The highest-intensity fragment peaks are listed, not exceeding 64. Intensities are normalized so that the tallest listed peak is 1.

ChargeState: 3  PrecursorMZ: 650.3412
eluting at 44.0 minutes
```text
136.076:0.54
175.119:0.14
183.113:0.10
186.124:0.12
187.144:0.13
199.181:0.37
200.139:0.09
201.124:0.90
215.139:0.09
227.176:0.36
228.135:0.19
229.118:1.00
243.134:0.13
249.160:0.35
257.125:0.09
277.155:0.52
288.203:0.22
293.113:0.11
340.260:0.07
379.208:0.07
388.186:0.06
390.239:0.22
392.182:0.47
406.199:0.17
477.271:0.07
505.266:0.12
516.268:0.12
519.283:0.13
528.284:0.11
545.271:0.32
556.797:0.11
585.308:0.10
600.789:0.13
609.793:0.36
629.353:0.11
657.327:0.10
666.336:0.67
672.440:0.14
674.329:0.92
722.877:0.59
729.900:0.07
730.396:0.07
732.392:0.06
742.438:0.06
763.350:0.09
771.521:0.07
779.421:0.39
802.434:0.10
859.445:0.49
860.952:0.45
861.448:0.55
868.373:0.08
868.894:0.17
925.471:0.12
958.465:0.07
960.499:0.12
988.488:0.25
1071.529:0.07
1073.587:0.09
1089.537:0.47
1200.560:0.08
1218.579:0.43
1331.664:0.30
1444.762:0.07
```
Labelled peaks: y1 at 175.119 | y2 at 288.203 | y5 at 674.329 | y7 at 859.445 | y8 at 988.488 | y9 at 1089.537 | y9(2+) at 545.271 | y10 at 1218.579 | y10(2+) at 609.793 | y11 at 1331.664 | y11(2+) at 666.336 | y12(2+) at 722.877 | y13(2+) at 779.421 | y14(2+) at 860.952 | y15(2+) at 925.471 | b2 at 229.118 | b3 at 392.182 | b4 at 505.266 | y9-18 at 1071.529 | y10-18 at 1200.560 | y10-18(2+) at 600.789 | a2 at 201.124 | a4 at 477.271 | internal GK at 186.124 | internal LI-28 at 199.181 | internal IE-28 at 215.139 | internal LI at 227.176 | internal IE at 243.134 | internal YL-28 at 249.160 | internal YL at 277.155 | internal EY at 293.113 | internal LII at 340.260 | internal EYL-18 at 388.186 | internal YLI at 390.239 | internal EYL at 406.199 | internal EYLI at 519.283 | imm. Y at 136.076 | y14(2+) isotope at 861.448
Candidate: VEYLIIETEGKPC(cam)ELR
Assignment confidence: very high, 99%
Not ruled out: n/a
Modifications: carbamidomethylation on C13 | Formula: C86H141N21O28S | Theoretical neutral mass: 1947.9976 Da | Precursor mass error: +2.2 ppm | Cleavages seen: 12 of 15 | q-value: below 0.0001 | Observed mass: 1948.002 Da | Order taken from the database: G10-K11, P12-E14

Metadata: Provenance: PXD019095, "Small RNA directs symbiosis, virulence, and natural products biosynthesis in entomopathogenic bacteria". The sample is from Photorhabdus laumondii. Peptides were produced with trypsin as the protease. The instrument was Q Exactive.